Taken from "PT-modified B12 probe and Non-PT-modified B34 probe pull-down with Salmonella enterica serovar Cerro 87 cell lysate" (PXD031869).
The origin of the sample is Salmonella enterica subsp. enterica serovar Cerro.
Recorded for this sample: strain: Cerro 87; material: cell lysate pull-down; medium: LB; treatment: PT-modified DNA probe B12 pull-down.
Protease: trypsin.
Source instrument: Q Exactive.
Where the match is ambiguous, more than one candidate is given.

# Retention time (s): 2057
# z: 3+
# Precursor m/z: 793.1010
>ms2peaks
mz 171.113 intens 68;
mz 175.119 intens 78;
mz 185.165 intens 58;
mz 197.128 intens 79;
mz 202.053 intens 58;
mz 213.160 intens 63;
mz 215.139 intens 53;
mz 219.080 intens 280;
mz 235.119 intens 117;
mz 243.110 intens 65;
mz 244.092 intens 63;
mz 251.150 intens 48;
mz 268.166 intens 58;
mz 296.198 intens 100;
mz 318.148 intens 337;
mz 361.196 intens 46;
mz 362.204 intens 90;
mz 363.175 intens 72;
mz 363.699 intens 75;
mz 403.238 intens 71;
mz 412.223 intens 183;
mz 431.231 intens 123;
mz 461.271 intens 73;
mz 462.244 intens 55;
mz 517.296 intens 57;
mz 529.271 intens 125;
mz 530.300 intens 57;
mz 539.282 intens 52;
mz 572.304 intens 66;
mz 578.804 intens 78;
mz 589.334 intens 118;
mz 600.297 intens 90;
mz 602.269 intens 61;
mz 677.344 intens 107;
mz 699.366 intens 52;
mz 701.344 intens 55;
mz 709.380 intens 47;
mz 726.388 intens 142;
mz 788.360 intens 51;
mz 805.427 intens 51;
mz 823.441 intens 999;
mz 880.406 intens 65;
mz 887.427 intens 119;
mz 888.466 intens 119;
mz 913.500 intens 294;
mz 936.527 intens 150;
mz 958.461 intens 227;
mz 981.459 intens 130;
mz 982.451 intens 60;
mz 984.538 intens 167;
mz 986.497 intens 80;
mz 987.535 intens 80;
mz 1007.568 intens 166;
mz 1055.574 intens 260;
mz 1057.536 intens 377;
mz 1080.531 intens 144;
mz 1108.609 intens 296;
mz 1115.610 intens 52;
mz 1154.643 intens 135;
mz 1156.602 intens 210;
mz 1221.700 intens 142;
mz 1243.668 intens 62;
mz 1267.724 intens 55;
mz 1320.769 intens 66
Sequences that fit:
- AVWTKEDGAVVITALPHQVSGAK [99%]
Molecular formula: C107H173N29O32
Calculated monoisotopic mass: 2376.2801 Da
Mass error: +0.4 ppm
Labelled peaks:
171.113 → b2
185.165 → internal VI-CO
197.128 → internal IT-H2O
213.160 → internal VI
215.139 → internal IT
235.119 → internal PH
244.092 → internal DGA
362.204 → y4
363.175 → internal PHQ
363.699 → y7++
412.223 → y8++
461.271 → y5
462.244 → internal PHQV
529.271 → b10++
572.304 → y6-NH3
578.804 → b11++
589.334 → y6
677.344 → b13-NH3++
726.388 → y7
805.427 → y8-H2O
823.441 → y8
887.427 → b8
936.527 → y9
958.461 → b9
1007.568 → y10
1057.536 → b10
1108.609 → y11
1156.602 → b11
1221.700 → y12
1320.769 → y13